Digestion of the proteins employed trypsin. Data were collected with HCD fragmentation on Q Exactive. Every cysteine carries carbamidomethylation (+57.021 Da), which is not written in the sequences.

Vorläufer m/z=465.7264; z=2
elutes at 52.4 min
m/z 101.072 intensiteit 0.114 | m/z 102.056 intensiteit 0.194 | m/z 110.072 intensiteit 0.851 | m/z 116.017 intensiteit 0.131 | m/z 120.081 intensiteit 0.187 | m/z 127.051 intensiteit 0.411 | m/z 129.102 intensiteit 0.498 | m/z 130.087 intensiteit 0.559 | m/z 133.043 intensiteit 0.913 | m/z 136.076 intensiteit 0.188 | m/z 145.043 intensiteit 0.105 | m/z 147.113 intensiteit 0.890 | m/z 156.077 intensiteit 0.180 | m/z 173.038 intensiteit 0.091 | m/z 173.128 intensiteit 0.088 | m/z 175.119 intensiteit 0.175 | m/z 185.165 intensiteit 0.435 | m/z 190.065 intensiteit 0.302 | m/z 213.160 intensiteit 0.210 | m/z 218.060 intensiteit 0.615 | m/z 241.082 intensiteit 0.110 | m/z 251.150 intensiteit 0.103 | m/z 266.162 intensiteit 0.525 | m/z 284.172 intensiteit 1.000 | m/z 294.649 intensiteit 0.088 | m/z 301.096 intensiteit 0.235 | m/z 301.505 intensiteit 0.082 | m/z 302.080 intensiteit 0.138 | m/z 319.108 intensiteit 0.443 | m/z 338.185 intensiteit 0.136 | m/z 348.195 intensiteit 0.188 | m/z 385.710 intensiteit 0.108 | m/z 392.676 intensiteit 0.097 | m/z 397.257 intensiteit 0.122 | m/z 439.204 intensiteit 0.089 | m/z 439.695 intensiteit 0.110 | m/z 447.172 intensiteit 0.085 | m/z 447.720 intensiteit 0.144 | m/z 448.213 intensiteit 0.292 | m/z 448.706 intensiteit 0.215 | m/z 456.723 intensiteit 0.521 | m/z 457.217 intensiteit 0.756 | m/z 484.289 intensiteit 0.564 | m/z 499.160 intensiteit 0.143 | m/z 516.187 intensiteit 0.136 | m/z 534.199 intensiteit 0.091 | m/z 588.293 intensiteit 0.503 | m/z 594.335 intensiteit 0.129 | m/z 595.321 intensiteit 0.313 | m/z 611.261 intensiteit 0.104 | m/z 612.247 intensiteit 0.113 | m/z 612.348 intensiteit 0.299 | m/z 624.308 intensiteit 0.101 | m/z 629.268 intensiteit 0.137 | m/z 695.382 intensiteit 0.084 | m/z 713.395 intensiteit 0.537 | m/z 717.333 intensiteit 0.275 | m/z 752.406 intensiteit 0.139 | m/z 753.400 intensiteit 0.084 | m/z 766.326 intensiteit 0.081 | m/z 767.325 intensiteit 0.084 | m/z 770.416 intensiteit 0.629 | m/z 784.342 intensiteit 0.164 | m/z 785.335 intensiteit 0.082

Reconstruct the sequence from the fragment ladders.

The neutral mass of the precursor (m/z 465.7264, 2+) is 929.438 Da.

y series, read from the C-terminus, beginning at water plus a proton (19.018):
y1 147.113: +128.095 = K
y2 284.172: +137.059 = H
y3 397.257: +113.085 = L/I
y4 484.289: +87.032 = S
y5 612.348: +128.059 = Q
y6 713.395: +101.047 = T
y7 770.416: +57.021 = G
The last y ion falls 160.03 short of MH+, which corresponds to C(+57.02)

b series | from N-terminus | start H+ (1.007):
b2 218.060: +217.053 = a gap that may be C(+57.02) + G (this step gives no order)
b3 319.108: +101.048 = T
b5 534.199: +215.091 = a gap that may be N + T, or Q + S (this step gives no order)
b7 784.342: +250.143 = a gap that may be H + L/I (this step gives no order)
Delta mass, final b ion to full peptide (MH+ minus water): 128.09 = K

Calculated mass 929.439 Da; matched peptide CGTQSIHK. The mass differences alone cannot distinguish L from I.

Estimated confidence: very high, 99%
Fragment assignments:
ion	m/z
imm Q	101.072
imm H	110.072
y1-18	129.102
y1-17	130.087
a1	133.043
y1	147.113
a2	190.065
b2	218.060
int IH	251.150
y2-18	266.162
y2	284.172
b3-18	301.096
b3	319.108
int SIH	338.185
y6-18^2	348.195
y7^2	385.710
b7^2	392.676
y3	397.257
precursor-18^2	456.723
precursor-17^2	457.217
y4	484.289
b5-18	516.187
b5	534.199
y5-18	594.335
y5-17	595.321
y5	612.348
b6-18	629.268
y6-18	695.382
y6	713.395
y7-18	752.406
b7-18	766.326
y7	770.416
b7	784.342